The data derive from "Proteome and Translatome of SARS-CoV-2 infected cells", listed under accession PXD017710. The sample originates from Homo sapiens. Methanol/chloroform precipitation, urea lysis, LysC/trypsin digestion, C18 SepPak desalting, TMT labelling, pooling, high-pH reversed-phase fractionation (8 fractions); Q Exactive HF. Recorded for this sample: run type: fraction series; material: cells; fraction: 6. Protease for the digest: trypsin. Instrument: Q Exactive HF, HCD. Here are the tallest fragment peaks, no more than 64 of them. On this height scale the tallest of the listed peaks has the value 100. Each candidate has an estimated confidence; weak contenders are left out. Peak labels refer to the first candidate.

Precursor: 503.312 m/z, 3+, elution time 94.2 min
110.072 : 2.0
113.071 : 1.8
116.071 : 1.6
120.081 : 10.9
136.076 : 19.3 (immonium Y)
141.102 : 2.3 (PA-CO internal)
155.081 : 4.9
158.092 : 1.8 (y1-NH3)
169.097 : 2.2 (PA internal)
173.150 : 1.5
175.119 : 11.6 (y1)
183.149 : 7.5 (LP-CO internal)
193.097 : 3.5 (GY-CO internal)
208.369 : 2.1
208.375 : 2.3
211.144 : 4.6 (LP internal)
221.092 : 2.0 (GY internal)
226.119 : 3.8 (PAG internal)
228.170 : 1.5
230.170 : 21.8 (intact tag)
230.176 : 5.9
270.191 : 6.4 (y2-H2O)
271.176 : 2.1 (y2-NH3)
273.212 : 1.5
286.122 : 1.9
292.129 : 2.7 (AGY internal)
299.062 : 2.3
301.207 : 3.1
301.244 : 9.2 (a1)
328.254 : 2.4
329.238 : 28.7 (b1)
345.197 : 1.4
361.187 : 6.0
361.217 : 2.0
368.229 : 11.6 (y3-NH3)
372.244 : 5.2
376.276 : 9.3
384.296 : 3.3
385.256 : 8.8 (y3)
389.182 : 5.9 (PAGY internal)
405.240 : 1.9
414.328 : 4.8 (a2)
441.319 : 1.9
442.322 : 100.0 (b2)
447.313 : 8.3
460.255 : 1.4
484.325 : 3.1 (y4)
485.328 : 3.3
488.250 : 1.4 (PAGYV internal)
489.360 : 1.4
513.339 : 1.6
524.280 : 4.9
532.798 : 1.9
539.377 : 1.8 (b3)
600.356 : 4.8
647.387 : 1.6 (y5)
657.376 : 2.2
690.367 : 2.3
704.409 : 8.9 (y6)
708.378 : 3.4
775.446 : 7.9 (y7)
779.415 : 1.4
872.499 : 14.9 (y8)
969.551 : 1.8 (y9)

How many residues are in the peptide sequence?
It contains 12 residues.

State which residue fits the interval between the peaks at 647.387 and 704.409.
Subtraction gives 57.022, which matches the residue mass of glycine (G) (57.021).

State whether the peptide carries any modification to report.
Yes. What should be reported: a TMT 6/10/11-plex tag on the N-terminus.

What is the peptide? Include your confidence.
(tmt)-VLPPPAGYVPIR
Match probability: 0.99

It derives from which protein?
Splicing factor 3B subunit 1 (SF3B1, O75533), residues 414 to 425.

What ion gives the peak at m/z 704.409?
m/z 704.409 represents y6, namely the last 6 residues (GYVPIR), charge 1+.

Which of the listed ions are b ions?
b1, b2 and b3.

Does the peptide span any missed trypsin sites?
No, none.